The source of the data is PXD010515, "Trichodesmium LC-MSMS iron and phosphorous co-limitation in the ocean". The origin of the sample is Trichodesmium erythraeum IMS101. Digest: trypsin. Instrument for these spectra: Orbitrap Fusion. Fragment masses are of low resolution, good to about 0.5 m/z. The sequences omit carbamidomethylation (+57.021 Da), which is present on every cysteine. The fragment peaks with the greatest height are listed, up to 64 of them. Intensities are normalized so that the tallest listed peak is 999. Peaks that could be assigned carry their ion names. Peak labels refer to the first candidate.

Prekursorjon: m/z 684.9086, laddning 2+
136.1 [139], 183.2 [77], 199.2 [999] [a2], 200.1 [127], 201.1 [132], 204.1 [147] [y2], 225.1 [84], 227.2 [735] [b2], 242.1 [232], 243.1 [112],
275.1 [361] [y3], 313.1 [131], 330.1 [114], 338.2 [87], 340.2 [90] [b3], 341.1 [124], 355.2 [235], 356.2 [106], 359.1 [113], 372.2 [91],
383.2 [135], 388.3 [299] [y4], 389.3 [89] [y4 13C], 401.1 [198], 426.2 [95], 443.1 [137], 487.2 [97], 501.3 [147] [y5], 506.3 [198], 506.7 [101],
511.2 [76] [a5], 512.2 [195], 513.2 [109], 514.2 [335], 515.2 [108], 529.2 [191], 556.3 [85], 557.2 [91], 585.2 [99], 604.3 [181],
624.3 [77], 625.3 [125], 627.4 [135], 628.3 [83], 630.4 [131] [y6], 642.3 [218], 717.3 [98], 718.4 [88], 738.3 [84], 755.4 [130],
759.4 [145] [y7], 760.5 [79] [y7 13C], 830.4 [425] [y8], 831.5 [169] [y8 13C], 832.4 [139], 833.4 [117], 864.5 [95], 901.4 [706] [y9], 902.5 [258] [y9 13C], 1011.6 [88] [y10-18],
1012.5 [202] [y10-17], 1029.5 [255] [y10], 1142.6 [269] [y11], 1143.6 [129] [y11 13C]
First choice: LIIQAAEEIIAGK (almost certain)
Molecular formula: C62H109N15O19; Error: +0.2 ppm; Explained intensity: 51%; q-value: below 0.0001; Protein's organism: Trichodesmium erythraeum; Measured neutral mass: 1367.803 Da